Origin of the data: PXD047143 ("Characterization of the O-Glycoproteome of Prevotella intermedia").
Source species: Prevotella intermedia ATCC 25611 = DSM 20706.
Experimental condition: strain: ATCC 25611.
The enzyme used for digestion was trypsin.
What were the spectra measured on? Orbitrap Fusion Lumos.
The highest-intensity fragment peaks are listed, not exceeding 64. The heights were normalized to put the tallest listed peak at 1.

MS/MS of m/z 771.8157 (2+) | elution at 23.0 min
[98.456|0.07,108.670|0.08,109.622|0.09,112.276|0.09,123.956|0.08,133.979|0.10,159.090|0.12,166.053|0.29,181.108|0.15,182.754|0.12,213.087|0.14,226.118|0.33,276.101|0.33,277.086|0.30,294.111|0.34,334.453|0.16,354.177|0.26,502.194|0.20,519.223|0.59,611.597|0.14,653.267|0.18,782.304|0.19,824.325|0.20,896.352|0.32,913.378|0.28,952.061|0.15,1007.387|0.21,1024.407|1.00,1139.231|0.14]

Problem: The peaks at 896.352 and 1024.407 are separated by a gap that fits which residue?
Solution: The difference is 128.055, which corresponds to glutamine (Q), residue mass 128.059.

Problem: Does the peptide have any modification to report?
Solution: Yes, the peptide bears oxidation on M12.

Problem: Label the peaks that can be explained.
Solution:
- imm. W, 159.090
- y1, 166.053
- QP internal, 226.118
- y2-H2O, 276.101
- y2-NH3, 277.086
- y2, 294.111
- QPQ internal, 354.177
- y4-NH3, 502.194
- y4, 519.223
- b5, 653.267
- b6, 782.304
- b7, 896.352
- b8-NH3, 1007.387
- b8, 1024.407

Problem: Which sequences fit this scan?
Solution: AEWHEENQPQQM(ox) - 0.99

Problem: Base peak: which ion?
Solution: The peak at m/z 1024.407 comes from b8, that is, the first 8 residues (AEWHEENQ), charge 1+.

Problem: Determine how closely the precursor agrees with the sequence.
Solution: Theoretical m/z 771.8175; mass error -2.4 ppm.

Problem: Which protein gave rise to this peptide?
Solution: Transporter (CTM59_12580, A0A2M8TI81), residues 291 to 302; it is shared, with other genes numbering 4.